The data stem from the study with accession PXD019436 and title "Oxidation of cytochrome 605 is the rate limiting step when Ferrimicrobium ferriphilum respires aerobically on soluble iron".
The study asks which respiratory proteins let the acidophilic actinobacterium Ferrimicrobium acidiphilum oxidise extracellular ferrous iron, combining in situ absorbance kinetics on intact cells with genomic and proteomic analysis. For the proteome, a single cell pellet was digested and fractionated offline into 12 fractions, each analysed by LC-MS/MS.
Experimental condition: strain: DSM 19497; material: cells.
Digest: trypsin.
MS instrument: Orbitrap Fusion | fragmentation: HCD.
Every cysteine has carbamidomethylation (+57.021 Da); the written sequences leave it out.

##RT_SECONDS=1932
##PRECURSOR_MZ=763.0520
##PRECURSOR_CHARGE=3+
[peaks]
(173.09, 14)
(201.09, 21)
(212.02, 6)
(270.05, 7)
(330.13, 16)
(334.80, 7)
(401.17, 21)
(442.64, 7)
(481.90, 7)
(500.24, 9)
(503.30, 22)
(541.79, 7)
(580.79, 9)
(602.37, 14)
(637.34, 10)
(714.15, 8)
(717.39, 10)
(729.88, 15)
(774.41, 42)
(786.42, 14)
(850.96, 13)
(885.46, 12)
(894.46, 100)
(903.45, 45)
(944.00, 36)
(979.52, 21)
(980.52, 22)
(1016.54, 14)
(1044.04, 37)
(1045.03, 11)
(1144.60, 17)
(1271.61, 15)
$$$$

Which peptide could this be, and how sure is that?
AQ[Deamidated]EAVSQ[Deamidated]LADKQLEGDVATGVR
Estimated confidence: strong, 95%

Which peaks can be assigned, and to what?
503.30 -> y5, 602.37 -> y6 +V, 717.39 -> y7 +D, 774.41 -> y8 +G, 903.45 -> y9 +E, 1016.54 -> y10 +L, 1144.60 -> y11 +Q, 729.88 -> y14^2+ +ADK, 786.42 -> y15^2+ +L, 850.96 -> y16^2+ +Q[Deamidated], 894.46 -> y17^2+ +S, 944.00 -> y18^2+ +V, 979.52 -> y19^2+ +A, 1044.04 -> y20^2+ +E, 201.09 -> b2 +AQ[Deamidated], 330.13 -> b3 +E, 401.17 -> b4 +A, 500.24 -> b5 +V, 1271.61 -> b12, 885.46 -> y17-18^2+, 173.09 -> a2

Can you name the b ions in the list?
b2, b3, b4, b5 and b12.

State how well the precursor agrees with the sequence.
Compared with the calculated m/z (763.0519), the error amounts to +0.1 ppm.

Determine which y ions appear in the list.
y5, y6, y7, y8, y9, y10, y11, y14, y15, y16, y17, y18, y19 and y20.

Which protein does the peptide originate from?
Chaperonin GroEL (groL2, A0A0D8FWT3), residues 420 to 441.